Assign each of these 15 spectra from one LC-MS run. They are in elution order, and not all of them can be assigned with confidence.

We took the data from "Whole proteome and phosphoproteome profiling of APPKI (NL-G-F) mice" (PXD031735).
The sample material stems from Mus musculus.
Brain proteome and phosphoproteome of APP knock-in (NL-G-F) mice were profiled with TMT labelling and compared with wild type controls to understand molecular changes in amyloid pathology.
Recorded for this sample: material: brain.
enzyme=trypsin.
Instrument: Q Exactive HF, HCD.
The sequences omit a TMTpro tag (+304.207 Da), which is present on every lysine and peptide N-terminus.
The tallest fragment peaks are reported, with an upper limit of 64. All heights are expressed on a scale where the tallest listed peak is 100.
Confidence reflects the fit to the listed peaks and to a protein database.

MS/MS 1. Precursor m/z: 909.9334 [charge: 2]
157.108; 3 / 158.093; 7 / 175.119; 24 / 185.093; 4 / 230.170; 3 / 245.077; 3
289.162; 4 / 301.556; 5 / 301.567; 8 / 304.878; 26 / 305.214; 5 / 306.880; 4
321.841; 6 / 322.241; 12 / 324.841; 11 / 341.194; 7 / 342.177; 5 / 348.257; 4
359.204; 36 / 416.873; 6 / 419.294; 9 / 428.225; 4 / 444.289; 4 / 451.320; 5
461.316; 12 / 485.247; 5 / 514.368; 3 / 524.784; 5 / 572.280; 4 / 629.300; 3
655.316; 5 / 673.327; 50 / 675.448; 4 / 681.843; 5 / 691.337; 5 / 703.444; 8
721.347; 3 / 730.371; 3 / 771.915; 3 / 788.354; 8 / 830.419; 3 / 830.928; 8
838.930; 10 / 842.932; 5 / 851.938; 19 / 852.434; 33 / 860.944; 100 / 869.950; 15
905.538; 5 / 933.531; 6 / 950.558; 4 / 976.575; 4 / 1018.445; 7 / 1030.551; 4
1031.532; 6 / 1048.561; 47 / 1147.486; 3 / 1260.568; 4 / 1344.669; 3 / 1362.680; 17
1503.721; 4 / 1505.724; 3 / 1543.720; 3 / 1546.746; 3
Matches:
1) RLETEDTSGS[+79.9663]PSR	99%
PTMs: phosphorylation on S10
Precursor mass error: +2.3 ppm
Matched intensity: 62%
Marked peaks: y1 (175.119), y3 (359.204), b1 (461.316), b3 (703.444), b5 (933.531), b6 (1048.561), b6++ (524.784), y1-H2O (157.108), y1-NH3 (158.093), y3-H2O (341.194), y3-NH3 (342.177), y4-H3PO4 (428.225), y5-H3PO4 (485.247), y6-H3PO4 (572.280), y7-H3PO4 (673.327), y8-H3PO4 (788.354), y10-H3PO4 (1018.445), y11-H3PO4 (1147.486), y12-H3PO4 (1260.568), b6-H2O (1030.551), b6-NH3 (1031.532), b10-H3PO4 (1362.680), b10-H3PO4++ (681.843), b11-H3PO4++ (730.371), a3 (675.448), a5 (905.538), parent-H3PO4++ (860.944), internal PS (185.093), internal ED (245.077), intact tag (305.214)

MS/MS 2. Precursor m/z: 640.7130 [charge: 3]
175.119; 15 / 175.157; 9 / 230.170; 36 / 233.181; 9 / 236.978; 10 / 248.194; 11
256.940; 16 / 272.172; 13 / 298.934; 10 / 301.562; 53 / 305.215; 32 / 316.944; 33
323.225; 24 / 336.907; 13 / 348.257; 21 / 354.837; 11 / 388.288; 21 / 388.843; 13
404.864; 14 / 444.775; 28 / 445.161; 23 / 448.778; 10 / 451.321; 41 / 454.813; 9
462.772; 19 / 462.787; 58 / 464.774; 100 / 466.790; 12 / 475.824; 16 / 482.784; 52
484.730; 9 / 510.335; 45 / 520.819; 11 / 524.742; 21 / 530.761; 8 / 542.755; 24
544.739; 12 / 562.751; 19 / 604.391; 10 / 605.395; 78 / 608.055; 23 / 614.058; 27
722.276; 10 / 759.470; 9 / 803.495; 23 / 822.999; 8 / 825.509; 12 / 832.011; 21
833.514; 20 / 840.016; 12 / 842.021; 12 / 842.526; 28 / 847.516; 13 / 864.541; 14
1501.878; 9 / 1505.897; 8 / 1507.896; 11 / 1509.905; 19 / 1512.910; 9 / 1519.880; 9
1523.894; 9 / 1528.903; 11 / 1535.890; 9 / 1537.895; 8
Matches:
1) GKRS[+79.9663]PTPGK	95%
PTMs: phosphorylation on S4
Precursor mass error: -0.2 ppm
Matched intensity: 20%
Marked peaks: y1 (451.321), y3 (605.395), y5 (803.495), b3++ (475.824), b4-H3PO4++ (510.335), parent-H3PO4+++ (608.055), intact tag (305.215)

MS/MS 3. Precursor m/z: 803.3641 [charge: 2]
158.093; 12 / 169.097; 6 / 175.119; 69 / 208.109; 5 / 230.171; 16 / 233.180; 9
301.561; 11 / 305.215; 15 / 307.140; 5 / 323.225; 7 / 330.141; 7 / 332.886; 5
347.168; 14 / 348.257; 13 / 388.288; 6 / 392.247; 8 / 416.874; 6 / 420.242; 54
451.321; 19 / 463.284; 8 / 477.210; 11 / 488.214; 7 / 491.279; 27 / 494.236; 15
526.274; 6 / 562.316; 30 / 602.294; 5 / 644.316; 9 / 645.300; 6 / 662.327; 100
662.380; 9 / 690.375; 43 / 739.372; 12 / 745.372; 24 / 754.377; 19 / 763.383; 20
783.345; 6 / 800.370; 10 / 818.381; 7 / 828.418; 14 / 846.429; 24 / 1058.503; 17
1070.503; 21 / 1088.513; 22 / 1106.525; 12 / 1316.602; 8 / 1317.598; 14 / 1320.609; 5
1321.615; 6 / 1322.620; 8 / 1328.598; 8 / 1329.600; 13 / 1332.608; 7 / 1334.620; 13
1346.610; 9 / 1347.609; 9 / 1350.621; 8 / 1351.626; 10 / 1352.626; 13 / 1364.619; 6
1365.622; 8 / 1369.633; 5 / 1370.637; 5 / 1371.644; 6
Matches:
1) DAAQSS[+79.9663]PAFGDR	95%
PTMs: phosphorylation on S6
Precursor mass error: -1.3 ppm
Matched intensity: 56%
Marked peaks: y1 (175.119), y3 (347.168), y4 (494.236), y6 (662.327), b1 (420.242), b2 (491.279), b3 (562.316), b4 (690.375), y1-NH3 (158.093), y3-NH3 (330.141), y4-NH3 (477.210), y6-H2O (644.316), y6-NH3 (645.300), y8-H3PO4 (818.381), y11-H3PO4 (1088.513), b6-H3PO4 (846.429), a1 (392.247), a2 (463.284), a4 (662.380), parent-H3PO4++ (754.377), internal PA (169.097), internal PAFGD (488.214), intact tag (305.215)

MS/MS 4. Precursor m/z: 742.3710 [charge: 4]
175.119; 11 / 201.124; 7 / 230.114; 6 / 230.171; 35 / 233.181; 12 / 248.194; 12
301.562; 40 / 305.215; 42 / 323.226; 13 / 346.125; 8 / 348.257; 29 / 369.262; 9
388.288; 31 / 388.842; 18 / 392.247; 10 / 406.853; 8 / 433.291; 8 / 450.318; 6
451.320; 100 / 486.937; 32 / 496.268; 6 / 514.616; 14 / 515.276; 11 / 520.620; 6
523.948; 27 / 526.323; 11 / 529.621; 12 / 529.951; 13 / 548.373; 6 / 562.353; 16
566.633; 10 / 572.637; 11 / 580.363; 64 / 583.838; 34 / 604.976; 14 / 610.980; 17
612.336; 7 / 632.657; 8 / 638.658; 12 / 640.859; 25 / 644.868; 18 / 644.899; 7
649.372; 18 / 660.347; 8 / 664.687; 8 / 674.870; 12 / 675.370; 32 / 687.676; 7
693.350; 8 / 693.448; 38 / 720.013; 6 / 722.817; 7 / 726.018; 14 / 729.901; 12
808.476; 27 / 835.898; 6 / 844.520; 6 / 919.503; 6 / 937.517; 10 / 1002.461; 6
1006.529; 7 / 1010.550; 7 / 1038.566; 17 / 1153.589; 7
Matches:
1) KQGEDNS[+79.9663]HTQDTEDLEK	95%
PTMs: phosphorylation on S7
Precursor mass error: +2.1 ppm
Matched intensity: 44%
Marked peaks: y1 (451.320), y2 (580.363), y3 (693.448), y4 (808.476), y5 (937.517), y6 (1038.566), y7 (1153.589), b1++ (369.262), b2++ (433.291), b4++ (526.323), b5++ (583.838), b6++ (640.859), y2-H2O (562.353), y5-H2O (919.503), y15-H3PO4++ (1002.461), b7-H3PO4++ (675.370), internal DTE (346.125), intact tag (305.215)

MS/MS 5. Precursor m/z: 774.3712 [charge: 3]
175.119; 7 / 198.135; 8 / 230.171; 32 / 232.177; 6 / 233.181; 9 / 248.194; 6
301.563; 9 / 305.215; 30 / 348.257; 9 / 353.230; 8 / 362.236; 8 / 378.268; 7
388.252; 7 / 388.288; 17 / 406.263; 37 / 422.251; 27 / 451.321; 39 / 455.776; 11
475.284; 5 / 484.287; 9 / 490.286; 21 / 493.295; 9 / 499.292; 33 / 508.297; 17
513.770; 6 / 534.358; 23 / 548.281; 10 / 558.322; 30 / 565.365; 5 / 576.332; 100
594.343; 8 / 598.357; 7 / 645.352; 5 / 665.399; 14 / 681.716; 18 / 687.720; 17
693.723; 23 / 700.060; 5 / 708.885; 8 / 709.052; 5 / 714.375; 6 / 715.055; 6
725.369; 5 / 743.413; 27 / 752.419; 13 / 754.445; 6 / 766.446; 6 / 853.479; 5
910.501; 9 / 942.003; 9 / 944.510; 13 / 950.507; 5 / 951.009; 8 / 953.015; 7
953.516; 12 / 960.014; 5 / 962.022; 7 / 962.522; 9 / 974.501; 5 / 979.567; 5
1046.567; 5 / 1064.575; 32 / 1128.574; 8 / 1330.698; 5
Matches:
1) TST[+79.9663]PVRS[+79.9663]PGGSTMM[+15.9949]K	95%
PTMs: phosphorylation on T3, phosphorylation on S7 and oxidation on M14
Precursor mass error: +2.7 ppm
Matched intensity: 41%
Marked peaks: y1 (451.321), y2 (598.357), y6 (974.501), y8 (1128.574), b1 (406.263), b2 (493.295), b6++ (513.770), y2-CH4SO (534.358), y3-CH4SO (665.399), y4-CH4SO (766.446), y5-CH4SO (853.479), y6-CH4SO (910.501), y8-CH4SO (1064.575), b2-H2O (475.284), b3-H3PO4 (576.332), b7-H3PO4++ (548.281), a1 (378.268), internal PVR (353.230), intact tag (305.215)

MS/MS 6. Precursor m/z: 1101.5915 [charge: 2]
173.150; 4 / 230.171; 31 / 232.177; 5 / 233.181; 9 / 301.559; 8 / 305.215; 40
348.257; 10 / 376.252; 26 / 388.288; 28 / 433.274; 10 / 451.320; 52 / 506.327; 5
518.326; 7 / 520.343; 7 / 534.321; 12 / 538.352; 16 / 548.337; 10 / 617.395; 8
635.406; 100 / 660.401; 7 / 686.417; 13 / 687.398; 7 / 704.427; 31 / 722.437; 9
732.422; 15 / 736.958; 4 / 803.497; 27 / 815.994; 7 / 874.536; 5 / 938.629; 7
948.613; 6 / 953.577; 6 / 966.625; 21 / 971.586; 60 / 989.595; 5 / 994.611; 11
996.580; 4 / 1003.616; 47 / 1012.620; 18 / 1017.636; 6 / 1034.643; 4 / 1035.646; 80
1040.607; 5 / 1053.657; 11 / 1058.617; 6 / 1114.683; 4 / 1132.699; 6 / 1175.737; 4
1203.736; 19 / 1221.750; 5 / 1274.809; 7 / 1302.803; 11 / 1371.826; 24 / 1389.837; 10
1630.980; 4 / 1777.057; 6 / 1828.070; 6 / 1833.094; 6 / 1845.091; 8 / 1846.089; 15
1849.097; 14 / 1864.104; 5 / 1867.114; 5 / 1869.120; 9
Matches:
1) AGTKS[+79.9663]PAVS[+79.9663]PSK	98%
PTMs: phosphorylation on S5 and phosphorylation on S9
Precursor mass error: +0.2 ppm
Matched intensity: 57%
Marked peaks: y1 (451.320), y2 (538.352), y3 (635.406), b1 (376.252), b2 (433.274), b3 (534.321), b4 (966.625), y2-H2O (520.343), y3-H2O (617.395), y4-H3PO4 (704.427), y5-H3PO4 (803.497), y6-H3PO4 (874.536), y7-H3PO4 (971.586), b4-H2O (948.613), b5-H3PO4 (1035.646), b6-H3PO4 (1132.699), b7-H3PO4 (1203.736), b8-H3PO4 (1302.803), a1 (348.257), a3 (506.327), a4 (938.629), intact tag (305.215)

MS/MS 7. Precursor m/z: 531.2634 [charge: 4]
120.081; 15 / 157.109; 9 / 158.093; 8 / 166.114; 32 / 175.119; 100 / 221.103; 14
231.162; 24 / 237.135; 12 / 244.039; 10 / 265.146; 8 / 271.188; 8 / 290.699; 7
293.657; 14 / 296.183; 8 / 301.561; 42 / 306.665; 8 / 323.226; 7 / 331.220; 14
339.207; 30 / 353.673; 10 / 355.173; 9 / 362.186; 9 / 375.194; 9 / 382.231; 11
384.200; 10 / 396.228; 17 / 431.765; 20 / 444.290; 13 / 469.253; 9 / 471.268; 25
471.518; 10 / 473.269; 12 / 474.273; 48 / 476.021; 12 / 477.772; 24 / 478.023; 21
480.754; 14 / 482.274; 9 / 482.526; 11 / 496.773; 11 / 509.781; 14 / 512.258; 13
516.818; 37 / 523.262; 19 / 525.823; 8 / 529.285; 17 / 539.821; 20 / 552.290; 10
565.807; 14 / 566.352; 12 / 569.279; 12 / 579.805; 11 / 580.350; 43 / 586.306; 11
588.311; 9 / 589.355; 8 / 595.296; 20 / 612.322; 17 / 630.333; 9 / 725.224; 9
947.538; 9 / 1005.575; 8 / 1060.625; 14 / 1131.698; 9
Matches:
1) RFS[+79.9663]NVGLVHTS[+79.9663]ERR	95%
PTMs: phosphorylation on S3 and phosphorylation on S11
Precursor mass error: +1.8 ppm
Matched intensity: 44%
Marked peaks: y1 (175.119), y2 (331.220), y2++ (166.114), b1++ (231.162), b6++ (523.262), b7++ (579.805), y1-H2O (157.109), y1-NH3 (158.093), y4-H3PO4 (529.285), y4-H3PO4++ (265.146), y5-H3PO4 (630.333), y6-H3PO4++ (384.200), b2-NH3++ (296.183), b3-H3PO4++ (339.207), b4-H3PO4++ (396.228), b6-H3PO4 (947.538), b6-H3PO4++ (474.273), b7-H3PO4 (1060.625), b8-H3PO4++ (580.350), internal VH (237.135), imm F (120.081)

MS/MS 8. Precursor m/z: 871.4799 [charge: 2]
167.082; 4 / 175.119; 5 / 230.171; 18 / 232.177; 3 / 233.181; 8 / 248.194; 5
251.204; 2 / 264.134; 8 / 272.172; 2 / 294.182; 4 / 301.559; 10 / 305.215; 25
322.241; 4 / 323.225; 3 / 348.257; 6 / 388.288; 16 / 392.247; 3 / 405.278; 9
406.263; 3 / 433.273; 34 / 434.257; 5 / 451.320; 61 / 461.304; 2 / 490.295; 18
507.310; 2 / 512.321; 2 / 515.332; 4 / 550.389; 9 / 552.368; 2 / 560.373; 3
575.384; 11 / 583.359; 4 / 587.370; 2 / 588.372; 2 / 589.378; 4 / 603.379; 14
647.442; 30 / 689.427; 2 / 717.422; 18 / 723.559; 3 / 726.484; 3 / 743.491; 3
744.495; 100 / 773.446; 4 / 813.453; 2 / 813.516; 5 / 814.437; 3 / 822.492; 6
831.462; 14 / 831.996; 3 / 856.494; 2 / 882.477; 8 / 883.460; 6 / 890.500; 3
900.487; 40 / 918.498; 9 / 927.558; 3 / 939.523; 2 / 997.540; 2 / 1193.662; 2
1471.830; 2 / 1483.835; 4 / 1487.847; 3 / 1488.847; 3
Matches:
1) QGLNNS[+79.9663]PPVK	99%
PTMs: phosphorylation on S6
Precursor mass error: +1.8 ppm
Matched intensity: 69%
Marked peaks: y1 (451.320), y2 (550.389), y3 (647.442), y4 (744.495), b1 (433.273), b2 (490.295), b3 (603.379), b4 (717.422), b5 (831.462), y4-H2O (726.484), y5-H3PO4 (813.516), y6-H3PO4 (927.558), b5-H2O (813.453), b5-NH3 (814.437), b6-H3PO4 (900.487), b7-H3PO4 (997.540), b9-H3PO4 (1193.662), a1 (405.278), a3 (575.384), a4 (689.427), parent-H3PO4++ (822.492), internal PPV (294.182), intact tag (305.215)

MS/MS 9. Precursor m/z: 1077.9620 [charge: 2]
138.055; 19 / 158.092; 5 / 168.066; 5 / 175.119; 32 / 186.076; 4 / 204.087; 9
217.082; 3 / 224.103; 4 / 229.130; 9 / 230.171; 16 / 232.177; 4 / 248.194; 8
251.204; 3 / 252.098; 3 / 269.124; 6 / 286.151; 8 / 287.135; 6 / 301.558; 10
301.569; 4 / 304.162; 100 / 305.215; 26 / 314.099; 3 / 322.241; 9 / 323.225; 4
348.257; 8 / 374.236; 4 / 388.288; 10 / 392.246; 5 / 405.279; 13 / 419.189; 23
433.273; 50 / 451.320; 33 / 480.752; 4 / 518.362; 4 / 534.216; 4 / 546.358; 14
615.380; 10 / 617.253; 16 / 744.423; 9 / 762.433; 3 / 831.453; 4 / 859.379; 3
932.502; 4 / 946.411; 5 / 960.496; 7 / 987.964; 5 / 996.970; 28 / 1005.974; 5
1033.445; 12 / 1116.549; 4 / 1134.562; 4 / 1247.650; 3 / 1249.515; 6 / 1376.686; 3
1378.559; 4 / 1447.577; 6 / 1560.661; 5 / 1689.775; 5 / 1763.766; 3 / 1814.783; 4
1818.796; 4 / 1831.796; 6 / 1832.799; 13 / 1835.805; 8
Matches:
1) QLSES[+79.9663]ESSLEM[+15.9949]DDER	75%
2) QLS[+79.9663]ESESSLEM[+15.9949]DDER	15%
Marked peaks for the first candidate: y1 (175.119), y2 (304.162), y3 (419.189), y4 (534.216), b1 (433.273), b2 (546.358), b4 (762.433), y1-NH3 (158.092), y2-H2O (286.151), y2-NH3 (287.135), y5-CH4SO (617.253), y7-CH4SO (859.379), y8-CH4SO (946.411), y9-CH4SO (1033.445), b3-H2O (615.380), b4-H2O (744.423), b5-H3PO4 (831.453), b6-H3PO4 (960.496), b8-H3PO4 (1134.562), b9-H3PO4 (1247.650), b10-H3PO4 (1376.686), a1 (405.279), a2 (518.362), internal SE (217.082), intact tag (305.215)

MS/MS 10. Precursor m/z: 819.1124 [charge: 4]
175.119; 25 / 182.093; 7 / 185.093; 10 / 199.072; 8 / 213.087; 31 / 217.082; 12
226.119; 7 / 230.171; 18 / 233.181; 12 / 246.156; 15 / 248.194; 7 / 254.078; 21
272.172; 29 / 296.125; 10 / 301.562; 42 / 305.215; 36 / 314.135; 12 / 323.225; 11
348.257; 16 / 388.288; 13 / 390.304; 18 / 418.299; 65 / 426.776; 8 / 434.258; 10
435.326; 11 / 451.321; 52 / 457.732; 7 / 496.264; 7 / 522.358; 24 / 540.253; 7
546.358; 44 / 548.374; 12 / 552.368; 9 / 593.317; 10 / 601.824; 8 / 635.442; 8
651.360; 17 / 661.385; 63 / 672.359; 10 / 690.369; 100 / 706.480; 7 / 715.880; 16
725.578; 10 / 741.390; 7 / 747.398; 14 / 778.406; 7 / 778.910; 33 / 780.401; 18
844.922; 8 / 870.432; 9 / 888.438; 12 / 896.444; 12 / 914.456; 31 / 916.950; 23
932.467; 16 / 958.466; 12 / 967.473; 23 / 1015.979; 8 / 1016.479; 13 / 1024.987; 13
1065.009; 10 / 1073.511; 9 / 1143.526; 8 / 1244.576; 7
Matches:
1) LQDSS[+79.9663]DPDTGSEEEVSSRLS[+79.9663]PPHSPR	40%
2) LQDS[+79.9663]SDPDTGSEEEVSSRLS[+79.9663]PPHSPR	35%
3) LQDSS[+79.9663]DPDTGSEEEVSS[+79.9663]RLSPPHSPR	5%
4) LQDSS[+79.9663]DPDTGSEEEVS[+79.9663]SRLSPPHSPR	5%
Marked peaks for the first candidate: y1 (175.119), y2 (272.172), y4 (496.264), y5 (593.317), y6 (690.369), b1 (418.299), b2 (546.358), b3 (661.385), y6-H2O (672.359), y11-H3PO4++ (601.824), y12-H3PO4++ (651.360), y13-H3PO4++ (715.880), y14-H3PO4++ (780.401), y15-H3PO4++ (844.922), y16-H3PO4++ (888.438), y17-H3PO4++ (916.950), y18-H3PO4++ (967.473), y19-H3PO4++ (1024.987), y20-H3PO4++ (1073.511), b6-H3PO4 (932.467), a1 (390.304), internal SP (185.093), internal DT-H2O (199.072), internal DP (213.087), internal DT (217.082), internal PDT-H2O (296.125), internal PDT (314.135), intact tag (305.215)

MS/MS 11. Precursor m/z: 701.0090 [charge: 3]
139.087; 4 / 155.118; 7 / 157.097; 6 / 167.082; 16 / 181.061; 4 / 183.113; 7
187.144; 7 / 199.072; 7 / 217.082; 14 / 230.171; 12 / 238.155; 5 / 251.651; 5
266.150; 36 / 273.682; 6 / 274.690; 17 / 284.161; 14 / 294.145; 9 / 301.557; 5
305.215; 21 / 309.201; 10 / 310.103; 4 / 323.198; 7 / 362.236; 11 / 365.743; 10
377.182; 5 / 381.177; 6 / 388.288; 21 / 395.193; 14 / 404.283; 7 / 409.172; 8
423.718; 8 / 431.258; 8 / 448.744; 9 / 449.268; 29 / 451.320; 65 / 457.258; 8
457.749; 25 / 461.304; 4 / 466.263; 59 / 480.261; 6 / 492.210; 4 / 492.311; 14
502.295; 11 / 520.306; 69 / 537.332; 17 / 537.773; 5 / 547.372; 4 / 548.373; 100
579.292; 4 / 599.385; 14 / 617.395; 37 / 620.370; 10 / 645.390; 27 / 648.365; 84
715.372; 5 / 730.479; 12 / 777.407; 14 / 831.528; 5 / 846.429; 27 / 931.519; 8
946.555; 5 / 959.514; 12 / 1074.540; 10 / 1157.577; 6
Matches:
1) GSAQES[+79.9663]LDTIS[+79.9663]PK	99%
PTMs: phosphorylation on S6 and phosphorylation on S11
Precursor mass error: +0.6 ppm
Matched intensity: 59%
Marked peaks: y1 (451.320), y2 (548.373), y2++ (274.690), y3 (715.372), b1 (362.236), b2 (449.268), b3 (520.306), b4 (648.365), b5 (777.407), y3-H3PO4 (617.395), y3-H3PO4++ (309.201), y4-H3PO4 (730.479), y4-H3PO4++ (365.743), y5-H3PO4 (831.528), y6-H3PO4 (946.555), b2-H2O (431.258), b3-H2O (502.295), b6-H3PO4 (846.429), b7-H3PO4 (959.514), b8-H3PO4 (1074.540), a3 (492.311), a4 (620.370), internal DT-H2O (199.072), internal DT (217.082), intact tag (305.215)

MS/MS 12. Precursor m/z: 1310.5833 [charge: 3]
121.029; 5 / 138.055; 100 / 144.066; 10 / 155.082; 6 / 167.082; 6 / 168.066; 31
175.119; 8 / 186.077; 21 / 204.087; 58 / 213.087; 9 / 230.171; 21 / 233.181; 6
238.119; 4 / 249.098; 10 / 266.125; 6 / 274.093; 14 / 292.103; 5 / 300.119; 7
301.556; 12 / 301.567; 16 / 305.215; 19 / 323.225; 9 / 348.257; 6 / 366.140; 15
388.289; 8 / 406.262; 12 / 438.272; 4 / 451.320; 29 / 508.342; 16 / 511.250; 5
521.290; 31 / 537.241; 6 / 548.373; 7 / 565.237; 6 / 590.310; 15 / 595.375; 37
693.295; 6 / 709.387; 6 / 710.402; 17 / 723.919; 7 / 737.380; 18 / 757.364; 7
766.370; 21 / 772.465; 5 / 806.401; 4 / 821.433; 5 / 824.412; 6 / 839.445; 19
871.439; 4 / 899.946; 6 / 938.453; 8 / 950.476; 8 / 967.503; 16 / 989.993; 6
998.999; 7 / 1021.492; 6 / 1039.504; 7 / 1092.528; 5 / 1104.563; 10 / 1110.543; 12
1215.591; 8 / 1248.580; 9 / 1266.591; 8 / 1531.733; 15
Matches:
1) TDS[+79.9663]FSNTASS[+79.9663]PDATSPTGPLPSDQHQEDSGK	30%
2) TDS[+79.9663]FSNTASSPDATS[+79.9663]PTGPLPSDQHQEDSGK	25%
3) TDS[+79.9663]FSNTASSPDATSPT[+79.9663]GPLPSDQHQEDSGK	5%
4) TDSFS[+79.9663]NTASS[+79.9663]PDATSPTGPLPSDQHQEDSGK	5%
Marked peaks for the first candidate: y1 (451.320), y2 (508.342), y3 (595.375), y4 (710.402), y5 (839.445), y6 (967.503), y7 (1104.563), y11 (1531.733), y11++ (766.370), y13++ (871.439), y14++ (899.946), y15++ (950.476), y16++ (998.999), b1 (406.262), b2 (521.290), y5-H2O (821.433), y8-NH3 (1215.591), y11-H2O++ (757.364), y16-H2O++ (989.993), b3-H3PO4 (590.310), b4-H3PO4 (737.380), b5-H3PO4 (824.412), b6-H3PO4 (938.453), b7-H3PO4 (1039.504), b8-H3PO4 (1110.543), internal GP (155.082), internal PD (213.087), internal QH (266.125), internal PSD (300.119), internal PSDQH (565.237), internal PSDQHQ (693.295), intact tag (305.215)

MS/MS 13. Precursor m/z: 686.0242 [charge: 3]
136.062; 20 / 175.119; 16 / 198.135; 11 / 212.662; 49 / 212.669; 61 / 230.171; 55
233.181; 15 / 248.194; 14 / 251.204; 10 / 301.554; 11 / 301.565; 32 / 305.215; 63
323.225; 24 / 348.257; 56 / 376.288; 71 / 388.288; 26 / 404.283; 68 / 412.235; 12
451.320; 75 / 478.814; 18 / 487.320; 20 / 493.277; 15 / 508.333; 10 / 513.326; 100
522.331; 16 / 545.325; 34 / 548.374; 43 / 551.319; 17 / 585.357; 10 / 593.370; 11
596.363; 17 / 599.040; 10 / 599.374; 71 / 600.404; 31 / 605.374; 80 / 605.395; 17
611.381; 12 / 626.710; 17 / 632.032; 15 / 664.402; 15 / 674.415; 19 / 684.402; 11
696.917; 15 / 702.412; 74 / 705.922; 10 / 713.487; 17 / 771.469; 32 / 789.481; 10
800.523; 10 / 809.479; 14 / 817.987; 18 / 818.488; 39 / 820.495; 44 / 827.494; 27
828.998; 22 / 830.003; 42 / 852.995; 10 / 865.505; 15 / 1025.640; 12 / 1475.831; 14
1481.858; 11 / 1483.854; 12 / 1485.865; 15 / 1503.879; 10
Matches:
1) VM[+15.9949]LLSRS[+79.9663]PS[+79.9663]GPK	70%
2) VM[+15.9949]LLS[+79.9663]RSPS[+79.9663]GPK	25%
3) VM[+15.9949]LLS[+79.9663]RS[+79.9663]PSGPK	5%
Marked peaks for the first candidate: y1 (451.320), y2 (548.374), y3 (605.395), b1 (404.283), b2 (551.319), b3 (664.402), y4-H3PO4 (674.415), y5-H3PO4 (771.469), b2-CH4SO (487.320), b3-CH4SO (600.404), b4-CH4SO (713.487), b5-CH4SO (800.523), b7-H3PO4++ (545.325), a1 (376.288), intact tag (305.215)

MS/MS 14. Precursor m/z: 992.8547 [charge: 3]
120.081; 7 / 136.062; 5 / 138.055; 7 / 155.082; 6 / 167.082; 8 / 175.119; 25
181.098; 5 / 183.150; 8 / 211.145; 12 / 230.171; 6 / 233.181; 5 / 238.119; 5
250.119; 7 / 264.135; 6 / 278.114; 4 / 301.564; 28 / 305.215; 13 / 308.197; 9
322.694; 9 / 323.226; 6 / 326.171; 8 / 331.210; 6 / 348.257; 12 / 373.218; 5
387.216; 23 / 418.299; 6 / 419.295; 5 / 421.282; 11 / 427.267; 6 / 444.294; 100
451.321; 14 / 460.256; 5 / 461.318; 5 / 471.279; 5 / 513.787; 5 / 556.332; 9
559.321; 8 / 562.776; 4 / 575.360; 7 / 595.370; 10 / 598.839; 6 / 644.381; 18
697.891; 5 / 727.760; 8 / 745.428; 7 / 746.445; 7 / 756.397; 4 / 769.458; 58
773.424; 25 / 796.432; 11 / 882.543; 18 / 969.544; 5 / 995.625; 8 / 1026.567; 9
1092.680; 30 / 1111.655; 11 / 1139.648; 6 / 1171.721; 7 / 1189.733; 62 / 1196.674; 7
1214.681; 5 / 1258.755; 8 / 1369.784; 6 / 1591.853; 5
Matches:
1) RNS[+79.9663]EPVGLGPTQS[+79.9663]PPLLPLDLGVR	90%
PTMs: phosphorylation on S3 and phosphorylation on S13
Precursor mass error: +7.2 ppm
Matched intensity: 71%
Marked peaks: y1 (175.119), y3 (331.210), y4 (444.294), y5 (559.321), y7 (769.458), y8 (882.543), y9 (995.625), y10 (1092.680), y11 (1189.733), y11++ (595.370), b1 (461.318), b2 (575.360), b7++ (562.776), y4-NH3 (427.267), y11-H2O (1171.721), y12-H3PO4 (1258.755), b3-H3PO4 (644.381), b3-H3PO4++ (322.694), b4-H3PO4 (773.424), b4-H3PO4++ (387.216), b6-H3PO4 (969.544), b7-H3PO4 (1026.567), b7-H3PO4++ (513.787), b8-H3PO4 (1139.648), b9-H3PO4 (1196.674), b9-H3PO4++ (598.839), b11-H3PO4++ (697.891), internal GP (155.082), internal PL-CO (183.150), internal PL (211.145), internal PPL (308.197), internal EPV (326.171), internal PPLL (421.282), intact tag (305.215)

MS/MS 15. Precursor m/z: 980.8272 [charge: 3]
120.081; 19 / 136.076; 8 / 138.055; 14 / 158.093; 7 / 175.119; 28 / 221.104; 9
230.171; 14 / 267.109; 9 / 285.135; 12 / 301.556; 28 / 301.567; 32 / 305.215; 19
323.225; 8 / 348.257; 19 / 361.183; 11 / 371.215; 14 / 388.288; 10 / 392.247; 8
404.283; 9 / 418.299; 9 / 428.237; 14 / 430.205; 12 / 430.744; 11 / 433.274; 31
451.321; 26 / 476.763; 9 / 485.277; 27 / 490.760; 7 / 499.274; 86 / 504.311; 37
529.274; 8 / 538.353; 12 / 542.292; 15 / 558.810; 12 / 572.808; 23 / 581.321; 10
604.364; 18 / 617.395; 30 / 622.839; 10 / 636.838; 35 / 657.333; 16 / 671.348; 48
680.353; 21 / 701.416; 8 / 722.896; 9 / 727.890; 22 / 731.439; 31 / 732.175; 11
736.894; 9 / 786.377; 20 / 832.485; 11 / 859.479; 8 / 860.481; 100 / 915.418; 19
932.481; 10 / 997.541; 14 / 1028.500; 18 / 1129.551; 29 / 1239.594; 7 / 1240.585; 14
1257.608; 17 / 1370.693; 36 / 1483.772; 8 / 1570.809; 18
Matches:
1) QALNEHFQSILQTLEEQVS[+79.9663]GER	90%
PTMs: phosphorylation on S19
Precursor mass error: +8.4 ppm
Matched intensity: 66%
Marked peaks: y1 (175.119), y3 (361.183), b1 (433.274), b2 (504.311), b3 (617.395), b4 (731.439), b5 (860.481), b6 (997.541), b6++ (499.274), b7++ (572.808), b8++ (636.838), b9++ (680.353), b10++ (736.894), y1-NH3 (158.093), y4-H3PO4 (430.205), y5-H3PO4 (529.274), y6-H3PO4 (657.333), y7-H3PO4 (786.377), y8-H3PO4 (915.418), y9-H3PO4 (1028.500), y10-H3PO4 (1129.551), y11-H3PO4 (1257.608), y12-H3PO4 (1370.693), y13-H3PO4 (1483.772), y14-H3PO4 (1570.809), b6-NH3++ (490.760), b9-H2O++ (671.348), b10-H2O++ (727.890), a5 (832.485), internal EH (267.109), internal HF (285.135), imm F (120.081), intact tag (305.215)